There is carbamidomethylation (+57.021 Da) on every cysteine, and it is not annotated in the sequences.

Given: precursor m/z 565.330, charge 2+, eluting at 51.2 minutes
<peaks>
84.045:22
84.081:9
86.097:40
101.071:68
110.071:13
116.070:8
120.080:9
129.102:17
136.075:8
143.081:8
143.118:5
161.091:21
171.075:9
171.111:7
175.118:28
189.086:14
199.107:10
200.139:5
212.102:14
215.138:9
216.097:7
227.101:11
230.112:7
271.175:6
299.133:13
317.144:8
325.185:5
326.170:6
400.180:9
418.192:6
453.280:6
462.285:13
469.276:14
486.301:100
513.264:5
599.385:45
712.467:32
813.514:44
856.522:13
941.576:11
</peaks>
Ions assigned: 175.118 [y(1) +R], 486.301 [y(4) +PTL], 599.385 [y(5) +I], 712.467 [y(6) +L], 813.514 [y(7) +T], 941.576 [y(8) +Q], 189.086 [b(2) +TS], 317.144 [b(3) +Q], 418.192 [b(4) +T], 271.175 [y(2)-NH3], 469.276 [y(4)-NH3], 462.285 [y(8)-H2O^2], 171.075 [b(2)-H2O], 299.133 [b(3)-H2O], 400.180 [b(4)-H2O], 513.264 [b(5)-H2O], 161.091 [a(2)], 171.111 [int. PT-CO], 199.107 [int. PT], 212.102 [int. QT-H2O], 215.138 [int. TL], 216.097 [int. SQ], 230.112 [int. QT], 84.045 [Q-NH3 immonium], 86.097 [L/I immonium], 101.071 [Q immonium]
Shortlist:
  TSQTLIPTLR, confident, 99%
PTMs: none | Share of listed intensity explained: 82% | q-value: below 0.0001 | From protein: Proline--tRNA ligase (proS, A0A0K2GAC6) | Location: 3-12 | Taxon: Nitrospira moscoviensis | Neutral mass: 1128.645 Da | Order taken from the database: T1-S2, P7-L9

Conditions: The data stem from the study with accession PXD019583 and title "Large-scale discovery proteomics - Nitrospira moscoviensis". The analysed material came from Nitrospira moscoviensis. Recorded for this sample: run type: fraction series; strain: M-1; genome: NZ_CP011801.1; material: cells; medium: NOB mineral salts medium with nitrite; setting: membrane bioreactor, steady state; extract: soluble protein fraction, high pH reversed-phase fractionated; fraction: high pH fraction 6. The proteins were cleaved with trypsin. Mass spectrometer: Q Exactive.